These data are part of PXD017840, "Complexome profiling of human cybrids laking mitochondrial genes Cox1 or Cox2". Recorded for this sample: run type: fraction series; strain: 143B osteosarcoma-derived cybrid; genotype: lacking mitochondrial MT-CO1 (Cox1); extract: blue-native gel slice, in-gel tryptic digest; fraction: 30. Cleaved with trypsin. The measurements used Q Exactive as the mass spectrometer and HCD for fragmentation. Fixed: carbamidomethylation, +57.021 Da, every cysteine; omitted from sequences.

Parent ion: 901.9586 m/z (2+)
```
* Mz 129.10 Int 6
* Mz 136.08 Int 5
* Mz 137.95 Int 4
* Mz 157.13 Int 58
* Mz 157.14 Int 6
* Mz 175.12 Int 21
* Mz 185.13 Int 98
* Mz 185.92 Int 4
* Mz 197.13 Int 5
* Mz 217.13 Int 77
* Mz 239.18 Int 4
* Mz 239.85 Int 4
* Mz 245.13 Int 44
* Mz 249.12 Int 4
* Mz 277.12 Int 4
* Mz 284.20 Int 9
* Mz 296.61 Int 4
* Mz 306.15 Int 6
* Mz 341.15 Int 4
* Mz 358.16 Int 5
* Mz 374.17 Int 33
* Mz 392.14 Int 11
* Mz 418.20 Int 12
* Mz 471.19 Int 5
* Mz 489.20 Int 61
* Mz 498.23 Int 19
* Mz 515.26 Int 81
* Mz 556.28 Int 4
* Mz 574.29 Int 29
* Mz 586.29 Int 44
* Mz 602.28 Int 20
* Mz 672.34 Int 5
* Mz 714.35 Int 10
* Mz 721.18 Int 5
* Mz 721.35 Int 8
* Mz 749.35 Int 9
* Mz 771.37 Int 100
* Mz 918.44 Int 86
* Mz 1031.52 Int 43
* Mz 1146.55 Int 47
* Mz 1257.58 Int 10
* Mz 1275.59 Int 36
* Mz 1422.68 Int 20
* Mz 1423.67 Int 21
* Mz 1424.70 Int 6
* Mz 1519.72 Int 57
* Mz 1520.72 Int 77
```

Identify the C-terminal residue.
The residue is arginine (R).

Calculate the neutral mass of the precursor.
A neutral mass of 1801.903 Da follows from (m/z − 1.00728) × 2.

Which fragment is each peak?
mz,ion
157.13,a2
175.12,y1
185.13,b2
197.13,int(VP)
217.13,int(PF-28)
245.13,int(PF)
249.12,int(FE-28)
277.12,int(FE)
284.20,b3
341.15,int(PGGE)
358.16,int(EDL)
374.17,int(PFE)
392.14,int(FED)
418.20,y4
489.20,int(PFED)
498.23,y5-17
515.26,y5
586.29,y6
602.28,int(PFEDL)
714.35,y7
749.35,int(PFEDLF)
771.37,y8
918.44,y9
1031.52,y10
1146.55,y11
1257.58,y12-18
1275.59,y12
1519.72,y14
1520.72,y14 iso1

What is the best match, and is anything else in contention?
ALVPFEDLFGQAPGGER
Conf.: firm, 99%

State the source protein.
Evolutionarily conserved signaling intermediate in Toll pathway, mitochondrial (ECSIT, Q9BQ95), residues 68 to 84.

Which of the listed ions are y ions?
y1, y4, y5, y6, y7, y8, y9, y10, y11, y12 and y14.

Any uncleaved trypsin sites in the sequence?
Missed sites: 0.